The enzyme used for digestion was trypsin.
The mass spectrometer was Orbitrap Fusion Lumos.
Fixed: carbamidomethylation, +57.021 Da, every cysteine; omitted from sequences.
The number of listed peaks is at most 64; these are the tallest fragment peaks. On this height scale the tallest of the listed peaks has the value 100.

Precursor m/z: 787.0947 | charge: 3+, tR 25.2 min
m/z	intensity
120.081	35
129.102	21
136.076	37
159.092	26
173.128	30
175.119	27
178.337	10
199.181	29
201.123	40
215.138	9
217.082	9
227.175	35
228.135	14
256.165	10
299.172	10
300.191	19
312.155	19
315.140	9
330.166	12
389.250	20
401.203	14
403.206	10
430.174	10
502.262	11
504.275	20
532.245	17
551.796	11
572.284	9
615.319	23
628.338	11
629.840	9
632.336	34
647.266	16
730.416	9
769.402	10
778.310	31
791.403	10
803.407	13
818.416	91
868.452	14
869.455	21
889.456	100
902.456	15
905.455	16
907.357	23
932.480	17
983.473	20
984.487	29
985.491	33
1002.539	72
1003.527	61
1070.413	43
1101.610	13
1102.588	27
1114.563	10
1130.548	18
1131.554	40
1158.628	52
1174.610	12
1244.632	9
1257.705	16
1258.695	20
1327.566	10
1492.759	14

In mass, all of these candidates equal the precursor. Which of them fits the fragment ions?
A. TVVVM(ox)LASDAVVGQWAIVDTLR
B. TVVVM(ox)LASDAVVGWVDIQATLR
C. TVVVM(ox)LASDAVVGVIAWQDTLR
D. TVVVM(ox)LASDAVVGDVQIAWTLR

TVVVM(ox)LASDAVVGVIAWQDTLR, candidate C. How many b and y ions match? 13 for A, 12 for B, 16 for C and 12 for D.

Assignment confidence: near certain, 99%
Annotated peaks:
mz,ion
175.119,y1
389.250,y3
504.275,y4
632.336,y5
818.416,y6
889.456,y7
1002.539,y8
1101.610,y9
1158.628,y10
1257.705,y11
201.123,b2
300.191,b3
730.416,b7
932.480,b9
1003.527,b10
1102.588,b11
615.319,y5-NH3
401.203,y6-NH3^2
985.491,b10-H2O
173.128,a2
215.138,internal TL
217.082,internal DT
256.165,internal VVG
312.155,internal DTL-H2O
330.166,internal DTL
159.092,imm(W)
Further peaks fit a co-eluting peptide: ADGWAVGFNLGTVYEMDENNR [z=3] - y3 403.206, b4 430.174, y4 532.245, y6 778.310, y7 907.357, y11 1327.566